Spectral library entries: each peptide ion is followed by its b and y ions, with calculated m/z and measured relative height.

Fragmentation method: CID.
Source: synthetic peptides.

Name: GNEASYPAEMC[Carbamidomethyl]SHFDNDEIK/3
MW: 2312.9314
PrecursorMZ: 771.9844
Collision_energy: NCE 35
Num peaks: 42
260.197 1 y2
301.114 2 b3
367.172 1 y6++
372.151 4 b4
389.239 1 y3
440.706 1 y7++
459.183 3 b5
504.266 1 y4
509.235 1 y8++
618.309 1 y5
622.247 7 b6
632.767 1 y10++
698.287 3 y11++
719.299 1 b7
733.336 1 y6
762.808 3 y12++
790.337 1 b8
791.308 1 b14++
798.327 2 y13++
846.853 100 y14++
848.822 1 b15++
880.405 1 y7
905.843 1 b16++
919.379 1 b9
928.385 44 y15++
963.357 1 b17++
971.901 76 y16++
1007.419 46 y17++
1017.464 1 y8
1027.878 1 b18++
1050.420 1 b10
1071.941 14 y18++
1084.420 1 b19++
1104.496 1 y9
1128.962 1 y19++
1210.450 1 b11
1264.526 1 y10
1297.482 1 b12
1395.567 1 y11
1434.541 1 b13
1581.610 1 b14
1595.646 1 y13

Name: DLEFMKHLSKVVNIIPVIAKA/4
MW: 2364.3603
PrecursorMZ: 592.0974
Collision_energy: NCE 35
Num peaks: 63
218.150 1 y2
229.118 2 b2
251.173 1 y5++
289.187 2 y3
301.146 1 b7+++
356.242 1 y7++
358.161 1 b3
382.686 1 b6++
402.271 4 y4
410.550 1 b10+++
422.283 1 y12+++
443.573 1 b11+++
451.215 1 b7++
451.294 1 y13+++
469.805 1 y9++
476.595 1 b12+++
501.340 3 y5
505.229 1 b4
507.758 1 b8++
514.610 1 b13+++
519.340 1 y10++
534.675 1 y15+++
551.273 1 b9++
577.373 1 y16+++
598.392 87 y6
615.321 1 b10++
621.053 1 y17+++
622.350 2 b16+++
632.921 1 y12++
636.270 1 b5
655.373 3 b17+++
664.855 3 b11++
670.076 2 y18+++
676.437 1 y13++
693.067 1 b18+++
711.476 2 y7
714.389 5 b12++
732.979 1 y14++
750.785 1 y20+++
759.445 1 b20+++
764.365 1 b6
771.411 11 b13++
801.509 1 y15++
824.560 1 y8
827.953 100 b14++
865.556 1 y16++
884.495 44 b15++
901.424 1 b7
938.603 1 y9
982.556 3 b17++
1004.611 1 y18++
1014.508 1 b8
1037.672 1 y10
1039.098 1 b18++
1074.616 1 b19++
1101.540 1 b9
1136.740 1 y11
1138.664 1 b20++
1229.635 1 b10
1264.835 1 y12
1328.703 1 b11
1427.771 1 b12
1541.814 1 b13

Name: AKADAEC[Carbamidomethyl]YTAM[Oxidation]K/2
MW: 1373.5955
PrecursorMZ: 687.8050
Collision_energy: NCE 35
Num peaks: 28
200.139 8 b2
271.176 6 b3
293.645 1 b6++
294.148 9 y2
365.185 9 y3
373.661 1 b7++
386.203 24 b4
395.167 1 y6++
457.241 10 b5
466.233 15 y4
495.207 1 y8++
505.716 1 b9++
541.235 2 b10++
586.283 17 b6
588.239 2 y10++
614.752 3 b11++
629.296 14 y5
746.314 8 b7
789.327 39 y6
909.377 15 b8
918.370 36 y7
989.407 46 y8
1010.425 16 b9
1081.462 19 b10
1104.434 40 y9
1175.471 100 y10
1228.497 16 b11
1303.566 1 y11